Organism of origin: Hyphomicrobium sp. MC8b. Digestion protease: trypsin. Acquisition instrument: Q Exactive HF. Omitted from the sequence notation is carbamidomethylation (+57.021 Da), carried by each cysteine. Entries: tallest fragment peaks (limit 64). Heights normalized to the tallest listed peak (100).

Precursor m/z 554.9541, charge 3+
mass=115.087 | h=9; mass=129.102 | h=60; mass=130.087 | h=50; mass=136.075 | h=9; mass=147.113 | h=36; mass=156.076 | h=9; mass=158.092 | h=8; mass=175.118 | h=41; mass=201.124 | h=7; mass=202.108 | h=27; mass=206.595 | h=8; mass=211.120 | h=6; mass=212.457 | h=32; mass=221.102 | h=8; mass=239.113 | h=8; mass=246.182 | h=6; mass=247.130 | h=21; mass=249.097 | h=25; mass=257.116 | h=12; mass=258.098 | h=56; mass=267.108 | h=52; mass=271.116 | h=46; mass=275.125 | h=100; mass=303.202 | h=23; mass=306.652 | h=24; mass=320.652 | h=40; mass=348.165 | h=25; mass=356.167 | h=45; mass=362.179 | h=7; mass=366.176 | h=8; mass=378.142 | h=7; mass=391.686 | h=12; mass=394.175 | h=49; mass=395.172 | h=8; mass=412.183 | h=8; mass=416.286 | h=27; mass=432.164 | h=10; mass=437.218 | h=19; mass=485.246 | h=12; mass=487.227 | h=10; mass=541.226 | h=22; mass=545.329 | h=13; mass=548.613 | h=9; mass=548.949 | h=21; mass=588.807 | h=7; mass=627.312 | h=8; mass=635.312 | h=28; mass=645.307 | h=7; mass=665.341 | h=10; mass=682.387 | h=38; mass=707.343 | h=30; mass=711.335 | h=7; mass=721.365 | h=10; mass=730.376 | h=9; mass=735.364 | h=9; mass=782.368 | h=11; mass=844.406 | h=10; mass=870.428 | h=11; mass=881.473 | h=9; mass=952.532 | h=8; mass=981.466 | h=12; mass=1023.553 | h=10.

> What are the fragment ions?
y1 (147.113), y2 (246.182), y3 (303.202), y4 (416.286), y5 (545.329), y6 (682.387), y10 (1023.553), b2 (275.125), b3 (412.183), b3++ (206.595), b4 (541.226), b4++ (271.116), b5++ (320.652), b6 (711.335), b6++ (356.167), b7 (782.368), b7++ (391.686), b9 (981.466), y1-H2O (129.102), y1-NH3 (130.087), b2-H2O (257.116), b3-H2O (394.175), a2 (247.130), prec-H2O+++ (548.949), HE-CO internal (239.113), HE-H2O internal (249.097), HE internal (267.108), HEV-H2O internal (348.165), HEV internal (366.176)

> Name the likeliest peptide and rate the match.
HHHEVAAAQHELGVK (secure)

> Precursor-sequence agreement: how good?
Calculated m/z 554.9535 implies an error of +1.1 ppm.

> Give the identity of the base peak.
The m/z 275.125 peak is b2, meaning the first 2 residues (HH), charge 1+.

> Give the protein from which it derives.
Glutamine synthetase (SAMN04488557_1075, A0A1I7N2D0, Hyphomicrobium facile), residues 211 to 225 (not unique: other genes encoding it, 1).

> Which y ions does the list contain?
y1, y2, y3, y4, y5, y6 and y10.